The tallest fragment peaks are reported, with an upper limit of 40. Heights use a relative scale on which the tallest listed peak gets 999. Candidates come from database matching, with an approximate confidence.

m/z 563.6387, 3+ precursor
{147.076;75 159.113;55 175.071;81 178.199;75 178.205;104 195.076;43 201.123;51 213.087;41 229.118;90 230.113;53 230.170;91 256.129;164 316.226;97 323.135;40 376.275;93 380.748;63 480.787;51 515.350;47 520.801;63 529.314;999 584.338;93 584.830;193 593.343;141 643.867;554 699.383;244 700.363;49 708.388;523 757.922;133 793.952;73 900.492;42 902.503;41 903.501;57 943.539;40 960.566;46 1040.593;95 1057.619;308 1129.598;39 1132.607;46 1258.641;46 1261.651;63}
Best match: SSVETQPAEEVRK(tmt) [high]
Molecular formula: C68[13C]4H122N19[15N]O26; Precursor mass error: -0.1 ppm; Share of listed intensity explained: 84%; Bonds covered: 9 of 12; Protein: Band 4.1-like protein 2 (Epb41l2, O70318); Location: 152-164; Protein's organism: Mus musculus; Measured neutral mass: 1687.894 Da; Stretches of unproven order: A8-E9, V11-R12
Identified fragments: 147.076 -> a2, 175.071 -> b2, 201.123 -> VE-CO internal, 229.118 -> VE internal, 230.113 -> TQ internal, 230.170 -> tag ion, 256.129 -> b3-H2O, 316.226 -> y3++, 376.275 -> y1, 380.748 -> y4++, 480.787 -> y6++, 515.350 -> y2-NH3, 520.801 -> y7-NH3++, 529.314 -> y7++, 584.338 -> y8-H2O++, 584.830 -> y8-NH3++, 593.343 -> y8++, 643.867 -> y9++, 699.383 -> y10-H2O++, 708.388 -> y10++, 757.922 -> y11++, 943.539 -> y6-NH3, 960.566 -> y6, 1040.593 -> y7-NH3, 1057.619 -> y7

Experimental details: Origin (species): Mus musculus. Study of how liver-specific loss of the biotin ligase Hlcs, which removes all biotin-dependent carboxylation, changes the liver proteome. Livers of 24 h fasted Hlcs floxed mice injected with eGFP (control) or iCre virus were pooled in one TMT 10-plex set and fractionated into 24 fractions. Experimental condition: run type: fraction series; material: liver; genotype: Hlcs floxed; time: 24 h fasted; tmt mix: eGFP-injected control and iCre-injected Hlcs liver knockout; fraction: 17. Cleaved with trypsin. Run on Orbitrap Fusion Lumos, fragmented with HCD.